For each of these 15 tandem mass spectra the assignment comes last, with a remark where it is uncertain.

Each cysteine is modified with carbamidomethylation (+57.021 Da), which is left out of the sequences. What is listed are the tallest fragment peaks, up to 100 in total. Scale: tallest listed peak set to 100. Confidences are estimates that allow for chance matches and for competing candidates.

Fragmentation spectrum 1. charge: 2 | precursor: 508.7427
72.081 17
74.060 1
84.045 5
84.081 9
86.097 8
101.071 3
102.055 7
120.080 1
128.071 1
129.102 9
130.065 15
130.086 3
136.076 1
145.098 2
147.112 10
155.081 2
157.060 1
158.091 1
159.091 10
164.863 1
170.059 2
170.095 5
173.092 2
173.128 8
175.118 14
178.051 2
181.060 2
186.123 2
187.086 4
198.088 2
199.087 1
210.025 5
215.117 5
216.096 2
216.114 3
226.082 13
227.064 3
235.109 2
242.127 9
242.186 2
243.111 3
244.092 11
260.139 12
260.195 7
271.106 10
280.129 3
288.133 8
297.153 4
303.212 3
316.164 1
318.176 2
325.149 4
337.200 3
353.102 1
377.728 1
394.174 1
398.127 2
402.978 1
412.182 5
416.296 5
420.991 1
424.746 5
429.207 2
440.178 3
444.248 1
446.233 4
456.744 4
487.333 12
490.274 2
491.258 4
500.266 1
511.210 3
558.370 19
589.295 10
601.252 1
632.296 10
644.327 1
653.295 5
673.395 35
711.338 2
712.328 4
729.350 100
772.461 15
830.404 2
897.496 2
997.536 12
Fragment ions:
y(1)+ +K	147.112
y(3)+ +NG	318.176
y(4)+ +Q	446.233
y(6)+ +GE	632.296
y(7)+ +P	729.350
y(8)+ +T	830.404
b(2)+ +WT	288.133
y(1)-H2O+	129.102
y(1)-NH3+	130.086
y(2)-H2O+	186.123
y(4)-NH3+	429.207
y(7)-H2O+	711.338
y(7)-NH3+	712.328
a(2)+	260.139
internal PGEQ	412.182
imm(T)	74.060
imm(E-H2O)	84.045
imm(K-NH3)	84.081
imm(Q)	101.071
imm(E)	102.055
imm(W)	159.091
Match: WTPGEQNGK (confidence 99%)
PTMs: none
Monoisotopic mass: 1015.4723 Da

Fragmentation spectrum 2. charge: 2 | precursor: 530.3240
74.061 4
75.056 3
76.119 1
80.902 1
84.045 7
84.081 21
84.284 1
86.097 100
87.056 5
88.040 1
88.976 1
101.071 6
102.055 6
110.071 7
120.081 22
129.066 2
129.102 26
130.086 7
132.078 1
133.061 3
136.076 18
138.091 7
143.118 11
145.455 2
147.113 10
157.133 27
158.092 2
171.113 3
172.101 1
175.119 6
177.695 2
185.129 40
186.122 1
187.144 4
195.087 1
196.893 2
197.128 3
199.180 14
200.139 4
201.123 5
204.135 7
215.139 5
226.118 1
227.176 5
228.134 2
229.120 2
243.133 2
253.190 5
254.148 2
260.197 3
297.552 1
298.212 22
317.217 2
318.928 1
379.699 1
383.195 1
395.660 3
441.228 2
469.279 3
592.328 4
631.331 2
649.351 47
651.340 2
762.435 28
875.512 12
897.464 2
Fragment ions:
y(1)+ +K	147.113
y(2)+ +G	204.135
y(3)+ +L	317.217
y(6)+ +SST	592.328
y(7)+ +G	649.351
y(8)+ +L	762.435
y(9)+ +L	875.512
b(2)+ +AL	185.129
b(3)+ +L	298.212
y(1)-H2O+	129.102
y(1)-NH3+	130.086
y(2)-H2O+	186.122
a(2)+	157.133
internal LG-CO	143.118
internal LG	171.113
internal TL-CO	187.144
internal TL-H2O	197.128
internal LL-CO	199.180
internal TL	215.139
internal LL	227.176
imm(T)	74.061
imm(K-NH3)	84.081
imm(L/I)	86.097
Match: ALLLGSSTLGK (confidence 99%)
PTMs: none
Monoisotopic mass: 1058.6336 Da

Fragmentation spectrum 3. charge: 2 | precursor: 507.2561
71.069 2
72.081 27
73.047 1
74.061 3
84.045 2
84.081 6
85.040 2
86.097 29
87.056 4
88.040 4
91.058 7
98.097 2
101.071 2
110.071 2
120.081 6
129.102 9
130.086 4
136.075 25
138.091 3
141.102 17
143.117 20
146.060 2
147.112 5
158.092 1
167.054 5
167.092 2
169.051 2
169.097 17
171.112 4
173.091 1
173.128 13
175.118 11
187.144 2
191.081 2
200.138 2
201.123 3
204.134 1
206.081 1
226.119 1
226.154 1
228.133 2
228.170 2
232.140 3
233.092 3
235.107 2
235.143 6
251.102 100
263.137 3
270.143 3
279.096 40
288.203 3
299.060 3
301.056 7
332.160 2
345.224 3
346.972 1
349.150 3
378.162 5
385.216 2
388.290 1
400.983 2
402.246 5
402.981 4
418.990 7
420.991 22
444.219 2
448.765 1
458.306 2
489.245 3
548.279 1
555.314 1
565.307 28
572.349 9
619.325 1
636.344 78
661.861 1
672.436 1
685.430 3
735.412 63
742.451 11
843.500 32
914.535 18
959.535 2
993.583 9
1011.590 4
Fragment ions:
y(1)+ +R	175.118
y(2)+ +L	288.203
y(3)+ +N	402.246
y(4)+ +Y	565.307
y(5)+ +A	636.344
y(6)+ +V	735.412
b(2)+ +DY	279.096
b(3)+ +V	378.162
y(1)-NH3+	158.092
y(3)-NH3+	385.216
y(4)-NH3+	548.279
a(1)+	88.040
a(2)+	251.102
internal VA-CO	143.117
internal VA	171.112
internal NL-CO	200.138
internal NL	228.133
internal AY	235.107
internal YV-CO	235.143
internal YV	263.137
internal AYN	349.150
imm(V)	72.081
imm(L/I)	86.097
imm(N)	87.056
imm(Y)	136.075
Match: DYVAYNLR (confidence 99%)
PTMs: none
Monoisotopic mass: 1012.4978 Da
From protein: Tetratricopeptide repeat-containing protein (SAMN05444388_10337, A0A1M5KDX1)

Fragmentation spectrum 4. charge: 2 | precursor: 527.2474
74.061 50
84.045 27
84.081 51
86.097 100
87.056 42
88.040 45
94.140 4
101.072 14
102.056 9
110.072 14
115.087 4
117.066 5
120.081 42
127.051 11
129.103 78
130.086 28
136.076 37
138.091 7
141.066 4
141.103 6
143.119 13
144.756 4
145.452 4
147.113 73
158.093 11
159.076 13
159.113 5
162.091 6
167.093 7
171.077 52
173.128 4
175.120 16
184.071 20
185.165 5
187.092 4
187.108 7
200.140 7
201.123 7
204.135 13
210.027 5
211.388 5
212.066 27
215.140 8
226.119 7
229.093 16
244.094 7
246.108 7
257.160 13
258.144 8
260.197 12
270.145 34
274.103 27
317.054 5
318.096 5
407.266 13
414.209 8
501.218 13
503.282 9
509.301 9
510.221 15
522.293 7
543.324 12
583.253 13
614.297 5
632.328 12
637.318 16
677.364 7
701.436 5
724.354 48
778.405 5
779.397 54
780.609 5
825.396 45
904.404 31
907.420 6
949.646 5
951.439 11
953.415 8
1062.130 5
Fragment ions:
y(1)+ +K	147.113
y(2)+ +L	260.197
y(3)+ +F	407.266
y(4)+ +D	522.293
y(5)+ +D	637.318
y(6)+ +S	724.354
y(7)+ +T	825.396
b(2)+ +NN	229.093
y(1)-H2O+	129.103
y(1)-NH3+	130.086
b(2)-NH3+	212.066
a(1)+	87.056
internal SDD	318.096
imm(T)	74.061
imm(K-NH3)	84.081
imm(L/I)	86.097
imm(D)	88.040
imm(F)	120.081
Match: NNTSDDFLK (confidence 99%)
PTMs: none
Monoisotopic mass: 1052.4775 Da
From protein: prolyl oligopeptidase (Fjoh_5032, A5F9U0)

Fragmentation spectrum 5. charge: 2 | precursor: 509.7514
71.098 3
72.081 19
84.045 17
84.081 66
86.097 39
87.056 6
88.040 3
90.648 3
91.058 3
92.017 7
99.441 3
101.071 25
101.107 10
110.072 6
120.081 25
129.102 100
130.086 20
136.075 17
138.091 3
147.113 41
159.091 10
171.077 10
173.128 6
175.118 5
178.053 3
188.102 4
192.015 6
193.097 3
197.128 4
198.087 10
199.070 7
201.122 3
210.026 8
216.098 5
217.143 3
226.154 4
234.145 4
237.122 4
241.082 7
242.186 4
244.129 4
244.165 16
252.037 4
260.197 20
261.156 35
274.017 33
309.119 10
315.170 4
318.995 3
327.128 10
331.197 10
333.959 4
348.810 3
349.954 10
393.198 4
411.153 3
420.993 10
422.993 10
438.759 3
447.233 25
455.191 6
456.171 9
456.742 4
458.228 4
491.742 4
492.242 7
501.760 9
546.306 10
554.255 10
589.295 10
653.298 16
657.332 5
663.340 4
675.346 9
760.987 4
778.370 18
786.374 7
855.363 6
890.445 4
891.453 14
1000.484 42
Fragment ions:
y(1)+ +K	147.113
y(2)+ +N	261.156
y(3)+ +W	447.233
y(4)+ +V	546.306
y(5)+ +E	675.346
y(7)+ +SQ	890.445
b(2)+ +QS	216.098
y(1)-H2O+	129.102
y(1)-NH3+	130.086
y(2)-NH3+	244.129
y(5)-H2O+	657.332
y(6)-NH3+	786.374
y(6)-H2O++	393.198
b(2)-H2O+	198.087
b(2)-NH3+	199.070
b(3)-NH3+	327.128
b(4)-H2O+	455.191
b(4)-NH3+	456.171
b(5)-H2O+	554.255
b(7)-NH3+	855.363
a(1)+	101.071
a(2)+	188.102
imm(V)	72.081
imm(E-H2O)	84.045
imm(K-NH3)	84.081
imm(N)	87.056
imm(K)	101.107
imm(W)	159.091
Match: QSQEVWNK (confidence 99%)
PTMs: none
Monoisotopic mass: 1017.4880 Da
From protein: Alpha-1,2-mannosidase, putative (SAMN05444388_105105, A0A1M5NS02)

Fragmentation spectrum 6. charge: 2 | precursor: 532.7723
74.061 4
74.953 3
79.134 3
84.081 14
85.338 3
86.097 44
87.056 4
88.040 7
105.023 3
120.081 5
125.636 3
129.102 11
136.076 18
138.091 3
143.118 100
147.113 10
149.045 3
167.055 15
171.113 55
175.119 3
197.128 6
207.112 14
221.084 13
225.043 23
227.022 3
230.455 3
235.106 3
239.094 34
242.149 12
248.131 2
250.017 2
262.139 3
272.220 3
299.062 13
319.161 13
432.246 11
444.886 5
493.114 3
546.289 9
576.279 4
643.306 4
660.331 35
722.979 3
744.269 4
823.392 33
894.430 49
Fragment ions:
y(1)+ +K	147.113
y(2)+ +D	262.139
y(3)+ +G	319.161
y(4)+ +I	432.246
y(5)+ +N	546.289
y(6)+ +N	660.331
y(7)+ +Y	823.392
y(8)+ +A	894.430
b(2)+ +GL	171.113
b(3)+ +A	242.149
y(1)-H2O+	129.102
y(6)-NH3+	643.306
a(2)+	143.118
internal AY-CO	207.112
internal AY	235.106
imm(K-NH3)	84.081
imm(L/I)	86.097
imm(N)	87.056
imm(D)	88.040
imm(Y)	136.076
Match: GLAYNNIGDK (confidence 99%)
PTMs: none
Monoisotopic mass: 1063.5298 Da
From protein: Tetratricopeptide repeat-containing protein (SAMN05444388_10337, A0A1M5KDX1)

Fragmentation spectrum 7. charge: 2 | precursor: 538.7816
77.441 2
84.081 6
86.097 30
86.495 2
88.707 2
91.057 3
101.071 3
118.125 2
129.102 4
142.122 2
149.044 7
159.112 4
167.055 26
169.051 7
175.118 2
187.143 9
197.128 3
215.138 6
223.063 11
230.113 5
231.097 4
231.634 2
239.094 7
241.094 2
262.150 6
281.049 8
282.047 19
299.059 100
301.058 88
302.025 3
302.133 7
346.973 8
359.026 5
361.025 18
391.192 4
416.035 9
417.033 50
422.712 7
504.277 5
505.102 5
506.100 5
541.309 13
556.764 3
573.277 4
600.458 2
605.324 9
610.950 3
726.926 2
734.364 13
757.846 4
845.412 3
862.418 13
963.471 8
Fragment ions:
y(1)+ +R	175.118
y(2)+ +S	262.150
y(3)+ +E	391.192
y(4)+ +L	504.277
y(5)+ +T	605.324
y(6)+ +E	734.364
y(7)+ +Q	862.418
y(8)+ +T	963.471
b(2)+ +IT	215.138
y(7)-H2O++	422.712
b(2)-H2O+	197.128
a(2)+	187.143
imm(L/I)	86.097
imm(Q)	101.071
Match: ITQETLESR (confidence 99%)
PTMs: none
Monoisotopic mass: 1075.5510 Da
From protein: RND efflux system, outer membrane lipoprotein, NodT family (Fjoh_4130, A5FCD2)

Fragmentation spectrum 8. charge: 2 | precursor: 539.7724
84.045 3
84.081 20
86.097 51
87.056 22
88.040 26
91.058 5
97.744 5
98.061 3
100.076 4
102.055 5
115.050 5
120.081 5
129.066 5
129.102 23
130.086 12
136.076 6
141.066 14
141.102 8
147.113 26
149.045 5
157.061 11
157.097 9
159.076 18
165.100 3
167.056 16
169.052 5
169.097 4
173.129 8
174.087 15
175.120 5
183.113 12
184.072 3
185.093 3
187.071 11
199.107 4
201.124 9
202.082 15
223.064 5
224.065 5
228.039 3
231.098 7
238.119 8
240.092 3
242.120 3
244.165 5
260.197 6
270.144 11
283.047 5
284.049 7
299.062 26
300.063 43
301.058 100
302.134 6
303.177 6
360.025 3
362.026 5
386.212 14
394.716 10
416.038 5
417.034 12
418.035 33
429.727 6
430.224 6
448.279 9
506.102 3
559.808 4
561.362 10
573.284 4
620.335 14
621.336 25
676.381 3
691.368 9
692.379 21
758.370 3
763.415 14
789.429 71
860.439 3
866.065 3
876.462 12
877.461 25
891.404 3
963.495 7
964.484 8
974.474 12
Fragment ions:
y(1)+ +K	147.113
y(2)+ +L	260.197
y(4)+ +TS	448.279
y(5)+ +L	561.362
y(6)+ +D	676.381
y(7)+ +S	763.415
y(8)+ +N	877.461
y(9)+ +S	964.484
b(2)+ +NS	202.082
y(1)-H2O+	129.102
y(1)-NH3+	130.086
y(8)-NH3+	860.439
y(8)-H2O++	430.224
b(2)-H2O+	184.072
a(1)+	87.056
a(2)+	174.087
imm(K-NH3)	84.081
imm(L/I)	86.097
imm(D)	88.040
Match: NSNSDLTSLK (confidence 99%)
PTMs: none
Monoisotopic mass: 1077.5302 Da
From protein: TonB-dependent Receptor Plug Domain (SAMN05444388_11584, A0A1M5V145)

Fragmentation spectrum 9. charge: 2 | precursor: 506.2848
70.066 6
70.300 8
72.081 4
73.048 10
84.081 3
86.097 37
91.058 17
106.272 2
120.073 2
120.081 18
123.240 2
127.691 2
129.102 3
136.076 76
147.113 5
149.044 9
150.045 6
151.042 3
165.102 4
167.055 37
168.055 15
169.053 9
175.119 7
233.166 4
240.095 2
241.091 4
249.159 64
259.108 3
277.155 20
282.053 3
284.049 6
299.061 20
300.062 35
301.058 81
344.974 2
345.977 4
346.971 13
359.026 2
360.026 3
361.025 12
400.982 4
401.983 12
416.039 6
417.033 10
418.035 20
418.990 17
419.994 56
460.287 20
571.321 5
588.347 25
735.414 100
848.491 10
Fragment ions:
y(1)+ +R	175.119
y(4)+ +TLA	460.287
y(5)+ +Q	588.347
y(6)+ +F	735.414
y(7)+ +L	848.491
b(2)+ +YL	277.155
y(5)-NH3+	571.321
a(2)+	249.159
imm(L/I)	86.097
imm(F)	120.081
imm(Y)	136.076
Match: YLFQTLAR (confidence 99%)
PTMs: none
Monoisotopic mass: 1010.5549 Da
From protein: alpha-L-rhamnosidase (BKM63_19755, A0A1J7C3B8)

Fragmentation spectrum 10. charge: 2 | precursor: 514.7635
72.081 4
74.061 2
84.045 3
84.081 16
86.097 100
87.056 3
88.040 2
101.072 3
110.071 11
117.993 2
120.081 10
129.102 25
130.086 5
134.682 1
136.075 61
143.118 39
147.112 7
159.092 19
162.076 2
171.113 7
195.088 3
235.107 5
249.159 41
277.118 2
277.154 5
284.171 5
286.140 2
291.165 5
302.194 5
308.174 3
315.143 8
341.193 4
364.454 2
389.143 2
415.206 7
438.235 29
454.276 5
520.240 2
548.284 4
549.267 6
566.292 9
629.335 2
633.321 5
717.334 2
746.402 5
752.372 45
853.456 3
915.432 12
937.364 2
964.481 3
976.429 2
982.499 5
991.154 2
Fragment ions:
y(1)+ +K	147.112
y(3)+ +GS	291.165
y(4)+ +F	438.235
y(5)+ +Q	566.292
y(6)+ +W	752.372
y(7)+ +Y	915.432
b(2)+ +LY	277.154
y(1)-H2O+	129.102
y(1)-NH3+	130.086
y(5)-H2O+	548.284
y(5)-NH3+	549.267
a(2)+	249.159
internal WQ	315.143
imm(Q-NH3)	84.045
imm(K-NH3)	84.081
imm(L/I)	86.097
imm(Q)	101.072
imm(F)	120.081
imm(Y)	136.075
imm(W)	159.092
Match: LYWQFGSK (confidence 99%)
PTMs: none
Monoisotopic mass: 1027.5127 Da
From protein: Catechol 2,3-dioxygenase (SAMN05444388_104395, A0A1M5N2A4)

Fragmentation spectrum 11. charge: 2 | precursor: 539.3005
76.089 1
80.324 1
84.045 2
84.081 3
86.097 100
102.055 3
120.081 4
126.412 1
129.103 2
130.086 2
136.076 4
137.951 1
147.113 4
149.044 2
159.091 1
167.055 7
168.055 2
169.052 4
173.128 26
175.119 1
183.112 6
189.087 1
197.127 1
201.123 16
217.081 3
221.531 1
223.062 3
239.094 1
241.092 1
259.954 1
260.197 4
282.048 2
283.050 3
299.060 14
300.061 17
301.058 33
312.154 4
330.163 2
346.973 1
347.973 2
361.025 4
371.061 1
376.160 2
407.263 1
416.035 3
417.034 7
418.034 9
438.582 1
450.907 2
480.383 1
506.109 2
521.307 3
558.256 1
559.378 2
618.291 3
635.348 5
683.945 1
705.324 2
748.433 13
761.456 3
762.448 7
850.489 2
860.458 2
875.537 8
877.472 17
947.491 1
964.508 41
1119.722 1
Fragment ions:
y(1)+ +K	147.113
y(2)+ +L	260.197
y(3)+ +F	407.263
y(4)+ +N	521.307
y(5)+ +N	635.348
y(6)+ +L	748.433
y(7)+ +E	877.472
y(8)+ +S	964.508
b(2)+ +IS	201.123
b(3)+ +E	330.163
y(1)-H2O+	129.103
y(1)-NH3+	130.086
b(2)-H2O+	183.112
b(3)-H2O+	312.154
a(2)+	173.128
internal SE-CO	189.087
internal SE	217.081
internal NNF	376.160
imm(E-H2O)	84.045
imm(K-NH3)	84.081
imm(L/I)	86.097
imm(E)	102.055
imm(F)	120.081
Match: ISELNNFLK (confidence 99%)
PTMs: none
Monoisotopic mass: 1076.5866 Da

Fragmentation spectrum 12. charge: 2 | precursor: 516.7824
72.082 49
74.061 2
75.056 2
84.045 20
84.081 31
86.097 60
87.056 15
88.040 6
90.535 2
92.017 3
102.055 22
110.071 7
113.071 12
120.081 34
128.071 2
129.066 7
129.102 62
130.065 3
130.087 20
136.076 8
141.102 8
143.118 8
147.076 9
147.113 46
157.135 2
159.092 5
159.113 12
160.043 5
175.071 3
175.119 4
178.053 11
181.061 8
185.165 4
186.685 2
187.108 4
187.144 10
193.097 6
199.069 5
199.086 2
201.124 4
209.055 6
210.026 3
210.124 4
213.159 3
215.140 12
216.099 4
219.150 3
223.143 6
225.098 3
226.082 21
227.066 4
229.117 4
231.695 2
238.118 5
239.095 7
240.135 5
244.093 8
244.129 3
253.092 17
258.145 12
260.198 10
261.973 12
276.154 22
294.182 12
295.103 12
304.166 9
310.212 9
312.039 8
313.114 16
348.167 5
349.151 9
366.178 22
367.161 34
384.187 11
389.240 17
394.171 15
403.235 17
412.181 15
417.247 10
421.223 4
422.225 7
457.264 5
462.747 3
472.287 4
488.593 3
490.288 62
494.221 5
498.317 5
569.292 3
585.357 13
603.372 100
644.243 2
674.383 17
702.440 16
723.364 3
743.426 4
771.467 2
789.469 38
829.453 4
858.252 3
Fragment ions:
y(1)+ +K	147.113
y(2)+ +E	276.154
y(3)+ +L	389.240
y(4)+ +T	490.288
y(5)+ +I	603.372
y(6)+ +V	702.440
y(7)+ +S	789.469
b(2)+ +EN	244.093
y(1)-H2O+	129.102
y(1)-NH3+	130.087
y(2)-H2O+	258.145
y(5)-H2O+	585.357
y(7)-H2O+	771.467
b(2)-H2O+	226.082
b(2)-NH3+	227.066
b(3)-H2O+	313.114
b(4)-H2O+	412.181
a(1)+	102.055
a(2)+	216.099
internal SV-CO	159.113
internal VI-CO	185.165
internal SV	187.108
internal IT-CO	187.144
internal VI	213.159
internal IT	215.140
internal ITLE	457.264
imm(V)	72.082
imm(T)	74.061
imm(E-H2O)	84.045
imm(K-NH3)	84.081
imm(L/I)	86.097
imm(N)	87.056
Match: ENSVITLEK (confidence 99%)
PTMs: none
Monoisotopic mass: 1031.5499 Da

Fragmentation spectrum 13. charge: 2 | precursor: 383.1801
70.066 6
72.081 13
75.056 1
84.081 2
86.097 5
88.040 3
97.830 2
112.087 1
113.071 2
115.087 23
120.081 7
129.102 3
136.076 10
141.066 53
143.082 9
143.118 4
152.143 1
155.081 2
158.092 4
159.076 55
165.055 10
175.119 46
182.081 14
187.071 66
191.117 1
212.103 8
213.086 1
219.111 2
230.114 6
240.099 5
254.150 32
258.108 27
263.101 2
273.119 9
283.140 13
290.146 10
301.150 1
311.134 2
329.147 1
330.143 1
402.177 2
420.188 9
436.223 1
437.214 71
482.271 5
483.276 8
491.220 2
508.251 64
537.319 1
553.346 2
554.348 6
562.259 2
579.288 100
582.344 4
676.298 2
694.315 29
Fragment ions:
y(1)+ +R	175.119
y(2)+ +D	290.146
y(3)+ +F	437.214
y(4)+ +A	508.251
y(5)+ +A	579.288
y(6)+ +D	694.315
b(2)+ +AD	187.071
b(3)+ +A	258.108
b(4)+ +A	329.147
y(1)-NH3+	158.092
y(2)-NH3+	273.119
y(3)-NH3+	420.188
y(4)-NH3+	491.220
y(5)-NH3+	562.259
y(6)-H2O+	676.298
b(3)-H2O+	240.099
b(4)-H2O+	311.134
a(2)+	159.076
a(3)+	230.114
a(4)+	301.150
internal AA-CO	115.087
internal AA	143.082
internal AF-CO	191.117
internal AF	219.111
internal FD	263.101
imm(D)	88.040
imm(R-NH3)	112.087
imm(F)	120.081
Match: ADAAFDR (confidence 98%)
PTMs: none
Monoisotopic mass: 764.3453 Da
From protein: Tetratricopeptide repeat-containing protein (SAMN05444388_1117, A0A1M5T6F1)

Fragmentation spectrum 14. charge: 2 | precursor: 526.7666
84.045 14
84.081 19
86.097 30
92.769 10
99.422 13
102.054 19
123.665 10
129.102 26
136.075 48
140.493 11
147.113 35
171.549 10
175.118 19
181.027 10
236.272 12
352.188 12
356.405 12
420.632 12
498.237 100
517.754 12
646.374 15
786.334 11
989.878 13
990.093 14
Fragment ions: no ion series assigned
Match: not identified

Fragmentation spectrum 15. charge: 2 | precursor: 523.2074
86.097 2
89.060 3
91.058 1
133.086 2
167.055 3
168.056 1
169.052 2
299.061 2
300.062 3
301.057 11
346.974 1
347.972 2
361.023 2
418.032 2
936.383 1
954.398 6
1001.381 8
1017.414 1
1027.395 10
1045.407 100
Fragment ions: no ion series assigned
Match: unidentified

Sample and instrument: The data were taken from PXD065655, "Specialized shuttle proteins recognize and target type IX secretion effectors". The sample derives from Flavobacterium johnsoniae. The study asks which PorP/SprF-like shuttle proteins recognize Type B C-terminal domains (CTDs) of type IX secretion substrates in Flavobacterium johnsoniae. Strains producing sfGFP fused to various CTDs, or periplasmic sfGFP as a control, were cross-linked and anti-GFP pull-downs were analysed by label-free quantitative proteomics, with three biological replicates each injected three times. The proteins underwent trypsin digestion. What were the spectra measured on? Q Exactive Plus. Multiply charged fragments may be listed at their singly charged m/z, since the data were charge-deconvoluted.